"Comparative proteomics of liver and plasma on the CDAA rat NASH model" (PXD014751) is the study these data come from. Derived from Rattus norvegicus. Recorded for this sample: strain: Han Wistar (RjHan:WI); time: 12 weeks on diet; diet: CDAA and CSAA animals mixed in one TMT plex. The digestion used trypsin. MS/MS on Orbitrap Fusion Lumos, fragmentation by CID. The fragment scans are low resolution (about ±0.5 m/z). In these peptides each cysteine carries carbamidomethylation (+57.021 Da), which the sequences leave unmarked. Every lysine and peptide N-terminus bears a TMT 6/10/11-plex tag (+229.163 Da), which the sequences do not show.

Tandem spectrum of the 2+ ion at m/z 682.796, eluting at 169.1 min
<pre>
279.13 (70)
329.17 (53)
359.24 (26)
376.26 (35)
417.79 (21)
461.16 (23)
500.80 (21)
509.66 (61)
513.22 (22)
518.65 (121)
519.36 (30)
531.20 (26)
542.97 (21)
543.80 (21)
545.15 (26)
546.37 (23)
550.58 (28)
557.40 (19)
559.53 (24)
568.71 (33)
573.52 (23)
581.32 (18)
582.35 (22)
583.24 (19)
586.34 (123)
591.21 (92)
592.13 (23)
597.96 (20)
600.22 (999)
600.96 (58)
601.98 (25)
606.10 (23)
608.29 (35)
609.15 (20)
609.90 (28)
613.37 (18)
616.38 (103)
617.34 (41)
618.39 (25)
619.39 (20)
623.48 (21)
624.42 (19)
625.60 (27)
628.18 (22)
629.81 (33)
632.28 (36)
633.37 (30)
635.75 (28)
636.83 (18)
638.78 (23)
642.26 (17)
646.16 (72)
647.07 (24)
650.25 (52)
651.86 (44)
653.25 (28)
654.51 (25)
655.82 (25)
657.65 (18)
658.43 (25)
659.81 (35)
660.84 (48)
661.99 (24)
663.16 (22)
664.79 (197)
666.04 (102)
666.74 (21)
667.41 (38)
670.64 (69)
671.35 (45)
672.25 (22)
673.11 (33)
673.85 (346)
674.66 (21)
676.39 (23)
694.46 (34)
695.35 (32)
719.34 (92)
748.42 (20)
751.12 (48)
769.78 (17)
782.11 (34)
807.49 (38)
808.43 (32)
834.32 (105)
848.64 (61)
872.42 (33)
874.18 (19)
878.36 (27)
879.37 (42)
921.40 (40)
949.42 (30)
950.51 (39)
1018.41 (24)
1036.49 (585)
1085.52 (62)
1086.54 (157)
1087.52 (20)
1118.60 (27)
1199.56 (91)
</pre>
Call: ECSLDSDYF
ID confidence: almost certain
Molecular formula: C56[13C]4H86N11[15N]O22S
Calculated mass: 1363.5805 Da
Intensity explained: 27%
Bonds covered: 7 of 8
Measured neutral mass: 1363.577 Da
Order taken from the database: S3-L4
Matched peaks: 329.17 is y(2), 359.24 is b(1), 513.22 is y(4)-H2O, 519.36 is b(2), 531.20 is y(4), 628.18 is y(5)-H2O, 646.16 is y(5), 647.07 is y(5) M+1, 673.85 is precursor-H2O^2, 719.34 is b(4), 834.32 is b(5), 921.40 is b(6), 1018.41 is b(7)-H2O, 1036.49 is b(7), 1199.56 is b(8)